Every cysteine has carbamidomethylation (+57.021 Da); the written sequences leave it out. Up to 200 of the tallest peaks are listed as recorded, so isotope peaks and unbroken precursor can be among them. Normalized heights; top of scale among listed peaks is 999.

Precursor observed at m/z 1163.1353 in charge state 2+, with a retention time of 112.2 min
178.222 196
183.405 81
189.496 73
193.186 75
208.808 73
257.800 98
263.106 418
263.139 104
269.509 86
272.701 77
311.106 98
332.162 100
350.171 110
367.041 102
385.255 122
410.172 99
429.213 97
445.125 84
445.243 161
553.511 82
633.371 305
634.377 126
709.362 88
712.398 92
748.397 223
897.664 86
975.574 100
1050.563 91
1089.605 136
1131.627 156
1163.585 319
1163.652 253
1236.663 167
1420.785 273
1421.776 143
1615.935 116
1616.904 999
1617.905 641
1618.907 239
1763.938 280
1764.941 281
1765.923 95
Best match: YVSLVM(ox)PVALFN(deam)LIDTFPLR (strong)
Modified residues: oxidation on M6 and deamidation on N12
Mass error: +3.0 ppm
Bond coverage: 10 of 19
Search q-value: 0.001
Source protein: Sushi repeat-containing protein SRPX (SRPX, P78539)
Protein positions: 429-448
Taxon: Homo sapiens
Annotation: y14 1616.904 | y14 iso1 1617.905 | y5 633.371 | y15 iso1 1764.941 | y15 1763.938 | y12 1420.785 | y14 iso2 1618.907 | y6 748.397 | b11 1236.663 | b4-H2O 445.243 | y12 iso1 1421.776 | b10 1089.605 | y5 iso1 634.377 | y3 385.255 | b3 350.171 | b2 263.139 | b3-H2O 332.162 | b6 709.362

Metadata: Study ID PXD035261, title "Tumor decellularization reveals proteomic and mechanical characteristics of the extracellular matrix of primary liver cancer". The specimen is from Homo sapiens. Peptides were generated by digestion with trypsin. Recorded with HCD fragmentation (instrument: Orbitrap Fusion Lumos).